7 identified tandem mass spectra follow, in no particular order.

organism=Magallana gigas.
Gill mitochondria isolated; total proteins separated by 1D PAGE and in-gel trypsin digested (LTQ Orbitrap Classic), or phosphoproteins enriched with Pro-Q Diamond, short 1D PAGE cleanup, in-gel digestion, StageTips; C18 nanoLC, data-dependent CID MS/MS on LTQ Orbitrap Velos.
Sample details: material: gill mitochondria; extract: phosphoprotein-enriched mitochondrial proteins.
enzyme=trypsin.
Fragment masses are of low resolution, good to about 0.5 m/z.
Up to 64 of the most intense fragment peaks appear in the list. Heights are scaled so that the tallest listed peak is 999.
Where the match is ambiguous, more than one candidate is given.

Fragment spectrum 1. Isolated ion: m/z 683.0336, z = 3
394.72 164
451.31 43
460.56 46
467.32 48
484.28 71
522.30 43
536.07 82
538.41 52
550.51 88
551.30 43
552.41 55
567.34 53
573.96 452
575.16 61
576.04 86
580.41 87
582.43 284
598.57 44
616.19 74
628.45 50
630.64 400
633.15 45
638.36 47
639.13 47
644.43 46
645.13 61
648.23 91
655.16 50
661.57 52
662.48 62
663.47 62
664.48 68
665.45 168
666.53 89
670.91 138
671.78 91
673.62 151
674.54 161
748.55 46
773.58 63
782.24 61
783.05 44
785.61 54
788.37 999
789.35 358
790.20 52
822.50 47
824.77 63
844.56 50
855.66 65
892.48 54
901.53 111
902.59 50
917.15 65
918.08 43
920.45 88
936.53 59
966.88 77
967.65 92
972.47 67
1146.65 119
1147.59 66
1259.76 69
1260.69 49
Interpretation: LLQEPVPGIQALPDESNAR
Assignment confidence: very likely
Error: +2.1 ppm
Intensity explained: 50%
Observed mass: 2046.079 Da
Fragment annotation:
* 394.72 = y7 2+
* 467.32 = b4-NH3
* 484.28 = b4
* 538.41 = b10 2+
* 573.96 = b11 2+
* 630.64 = b12 2+
* 662.48 = b6-H2O
* 663.47 = b6-NH3
* 788.37 = y7
* 789.35 = y7 M+1
* 844.56 = b16 2+
* 892.48 = b17-H2O 2+
* 901.53 = y8 or b17 2+
* 967.65 = y18 2+
* 972.47 = y9
* 1146.65 = b11
* 1147.59 = b11 M+1
* 1259.76 = b12
* 1260.69 = b12 M+1

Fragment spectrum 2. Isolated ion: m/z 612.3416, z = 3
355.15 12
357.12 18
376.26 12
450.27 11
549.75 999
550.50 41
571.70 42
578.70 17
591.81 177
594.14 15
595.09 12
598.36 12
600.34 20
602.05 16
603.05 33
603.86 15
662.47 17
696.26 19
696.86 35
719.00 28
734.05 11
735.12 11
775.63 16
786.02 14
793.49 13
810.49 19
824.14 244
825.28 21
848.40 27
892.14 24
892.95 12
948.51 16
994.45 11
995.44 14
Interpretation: TSPLLQLPHLTQDMLK
Assignment confidence: very likely
Error: +0.4 ppm
Intensity explained: 65%
Observed mass: 1834.003 Da
Fragment annotation:
* 549.75 = y14 3+
* 719.00 = y12 2+
* 824.14 = y14 2+
* 848.40 = y7

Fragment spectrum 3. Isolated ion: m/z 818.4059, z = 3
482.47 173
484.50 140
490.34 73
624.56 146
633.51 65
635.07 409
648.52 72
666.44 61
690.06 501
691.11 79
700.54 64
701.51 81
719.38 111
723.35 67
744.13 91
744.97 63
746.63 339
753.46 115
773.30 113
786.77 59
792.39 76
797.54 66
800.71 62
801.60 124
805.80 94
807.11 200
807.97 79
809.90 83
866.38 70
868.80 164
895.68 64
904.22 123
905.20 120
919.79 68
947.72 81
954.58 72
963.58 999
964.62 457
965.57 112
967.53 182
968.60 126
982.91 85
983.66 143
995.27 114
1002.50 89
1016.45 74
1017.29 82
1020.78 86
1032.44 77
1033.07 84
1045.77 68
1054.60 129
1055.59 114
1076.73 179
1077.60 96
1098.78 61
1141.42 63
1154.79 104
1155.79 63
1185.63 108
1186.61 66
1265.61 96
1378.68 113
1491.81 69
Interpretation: APGNMLEGALTNVMSPFYASNLR
Assignment confidence: very likely
Error: +3.2 ppm
Intensity explained: 23%
Observed mass: 2452.196 Da
Fragment annotation:
* 484.50 = y8 2+
* 635.07 = b13 2+
* 723.35 = y6
* 744.13 = b15 2+
* 753.46 = b8-NH3
* 792.39 = b16 2+
* 807.11 = y14 2+
* 947.72 = b18 2+
* 954.58 = b10
* 967.53 = y8
* 968.60 = y8 M+1
* 982.91 = b19 2+ or y18-H2O 2+
* 1054.60 = y9
* 1185.63 = y10
* 1186.61 = y10 M+1

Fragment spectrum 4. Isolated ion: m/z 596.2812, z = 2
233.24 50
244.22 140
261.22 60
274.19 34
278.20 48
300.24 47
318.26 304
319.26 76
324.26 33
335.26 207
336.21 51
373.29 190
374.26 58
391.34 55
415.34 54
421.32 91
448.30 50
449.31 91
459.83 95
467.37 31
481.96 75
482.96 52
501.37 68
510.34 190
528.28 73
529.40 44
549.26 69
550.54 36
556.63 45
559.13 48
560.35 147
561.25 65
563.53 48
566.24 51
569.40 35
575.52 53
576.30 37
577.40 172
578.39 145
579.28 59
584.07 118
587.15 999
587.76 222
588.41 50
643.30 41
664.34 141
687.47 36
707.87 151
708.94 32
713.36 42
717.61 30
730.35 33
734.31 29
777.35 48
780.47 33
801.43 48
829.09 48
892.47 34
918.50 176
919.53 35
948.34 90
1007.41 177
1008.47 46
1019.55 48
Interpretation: AIDDLDSAM[Oxidation]PK
Assignment confidence: near certain
Error: -0.9 ppm
Intensity explained: 40%
From protein: Tetraspanin (A0A8W8NH91)
Organism: Magallana gigas
Observed mass: 1190.548 Da
Fragment annotation:
* 244.22 = y2
* 300.24 = b3
* 373.29 = y3-H2O
* 391.34 = y3
* 510.34 = b5-H2O
* 528.28 = b5
* 549.26 = y5
* 587.15 = p-H2O 2+
* 643.30 = b6
* 664.34 = y6
* 730.35 = b7
* 777.35 = y7
* 801.43 = b8
* 892.47 = y8
* 948.34 = b9
* 1007.41 = y9
* 1008.47 = y9 M+1

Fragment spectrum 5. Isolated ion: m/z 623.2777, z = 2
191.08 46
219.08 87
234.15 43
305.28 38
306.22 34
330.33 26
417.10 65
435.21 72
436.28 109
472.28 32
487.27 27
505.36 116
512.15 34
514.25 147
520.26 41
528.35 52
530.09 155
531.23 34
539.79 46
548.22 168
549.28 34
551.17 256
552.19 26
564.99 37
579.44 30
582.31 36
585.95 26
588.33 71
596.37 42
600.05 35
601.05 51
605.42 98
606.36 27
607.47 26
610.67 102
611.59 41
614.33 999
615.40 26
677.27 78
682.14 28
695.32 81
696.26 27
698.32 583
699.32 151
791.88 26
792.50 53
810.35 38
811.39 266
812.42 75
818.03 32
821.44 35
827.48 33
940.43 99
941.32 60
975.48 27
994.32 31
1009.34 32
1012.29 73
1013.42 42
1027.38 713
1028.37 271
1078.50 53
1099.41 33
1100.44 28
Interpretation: SMSELFDMASK
Assignment confidence: near certain
Error: -0.7 ppm
Intensity explained: 79%
From protein: Threonine synthase-like 1 (CGI_10009616, K1PRV2)
Organism: Magallana gigas
Observed mass: 1244.541 Da
Fragment annotation:
* 191.08 = a2
* 219.08 = b2
* 234.15 = y2
* 305.28 = y3
* 417.10 = b4-H2O
* 435.21 = b4
* 436.28 = y4
* 505.36 = y9-H2O 2+
* 514.25 = y9 2+
* 520.26 = a5
* 530.09 = b5-H2O
* 531.23 = b5-H2O M+1
* 548.22 = b5
* 549.28 = b5 M+1
* 551.17 = y5
* 552.19 = y5 M+1
* 614.33 = p-H2O 2+
* 677.27 = b6-H2O
* 695.32 = b6
* 696.26 = b6 M+1
* 698.32 = y6
* 699.32 = y6 M+1
* 810.35 = b7
* 811.39 = y7
* 812.42 = y7 M+1
* 940.43 = y8
* 941.32 = b8
* 994.32 = b9-H2O
* 1027.38 = y9
* 1028.37 = y9 M+1
* 1099.41 = b10
* 1100.44 = b10 M+1

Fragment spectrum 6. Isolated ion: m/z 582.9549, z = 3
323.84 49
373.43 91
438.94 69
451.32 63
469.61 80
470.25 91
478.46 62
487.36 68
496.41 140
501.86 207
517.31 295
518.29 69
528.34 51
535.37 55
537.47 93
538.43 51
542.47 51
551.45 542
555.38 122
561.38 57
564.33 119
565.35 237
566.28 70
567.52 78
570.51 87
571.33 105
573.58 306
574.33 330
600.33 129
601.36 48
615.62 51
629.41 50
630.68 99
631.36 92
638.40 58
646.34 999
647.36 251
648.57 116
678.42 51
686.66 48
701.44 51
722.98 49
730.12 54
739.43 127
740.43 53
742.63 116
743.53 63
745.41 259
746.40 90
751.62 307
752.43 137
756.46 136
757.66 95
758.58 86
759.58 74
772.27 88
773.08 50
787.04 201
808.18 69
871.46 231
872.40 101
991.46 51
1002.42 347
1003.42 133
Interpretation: LGANMIGVDMVEDNIR
Assignment confidence: very likely
Error: -0.7 ppm
Intensity explained: 60%
Observed mass: 1745.843 Da
Fragment annotation:
* 373.43 = y6 2+
* 470.25 = b5-NH3
* 496.41 = y8 2+
* 501.86 = b10 2+
* 517.31 = y4
* 518.29 = y4 M+1
* 551.45 = b11 2+
* 565.35 = y10-H2O 2+
* 574.33 = y10 2+
* 600.33 = b6
* 601.36 = b6 M+1
* 646.34 = y5
* 647.36 = y5 M+1
* 739.43 = b8-NH3
* 740.43 = b8-NH3 M+1
* 745.41 = y6
* 746.40 = y6 M+1
* 756.46 = b8
* 787.04 = b15 2+
* 871.46 = b9
* 872.40 = b9 M+1
* 991.46 = y8
* 1002.42 = b10
* 1003.42 = b10 M+1

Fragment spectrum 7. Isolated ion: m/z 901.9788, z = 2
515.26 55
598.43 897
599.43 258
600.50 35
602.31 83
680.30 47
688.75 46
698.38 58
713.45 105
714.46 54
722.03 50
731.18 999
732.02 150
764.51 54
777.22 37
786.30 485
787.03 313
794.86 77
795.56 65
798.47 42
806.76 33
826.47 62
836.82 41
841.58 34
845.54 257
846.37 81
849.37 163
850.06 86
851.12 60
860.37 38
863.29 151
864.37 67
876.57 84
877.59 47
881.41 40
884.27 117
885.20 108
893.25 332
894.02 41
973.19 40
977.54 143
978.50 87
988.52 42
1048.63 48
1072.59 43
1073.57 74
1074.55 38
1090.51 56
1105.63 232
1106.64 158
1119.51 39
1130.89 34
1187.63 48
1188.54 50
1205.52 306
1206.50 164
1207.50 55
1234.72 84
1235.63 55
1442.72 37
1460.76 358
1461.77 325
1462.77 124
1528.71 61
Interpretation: ITQPEEGATYDPLLKK
Assignment confidence: near certain
Error: -1.7 ppm
Intensity explained: 67%
Observed mass: 1801.943 Da
Fragment annotation:
* 598.43 = y5
* 599.43 = y5 M+1
* 680.30 = b6-H2O
* 698.38 = b6
* 713.45 = y6
* 714.46 = y6 M+1
* 731.18 = y13 2+
* 794.86 = y14 2+
* 798.47 = a8
* 826.47 = b8
* 845.54 = y15 2+
* 876.57 = y7
* 877.59 = y7 M+1
* 893.25 = p-H2O 2+
* 977.54 = y8
* 978.50 = y8 M+1
* 1048.63 = y9
* 1072.59 = b10-H2O
* 1073.57 = b10-NH3
* 1074.55 = b10-NH3 M+1
* 1090.51 = b10
* 1105.63 = y10
* 1106.64 = y10 M+1
* 1187.63 = b11-H2O
* 1188.54 = b11-NH3
* 1205.52 = b11
* 1206.50 = b11 M+1
* 1234.72 = y11
* 1235.63 = y11 M+1
* 1442.72 = y13-H2O
* 1460.76 = y13
* 1461.77 = y13 M+1
* 1528.71 = b14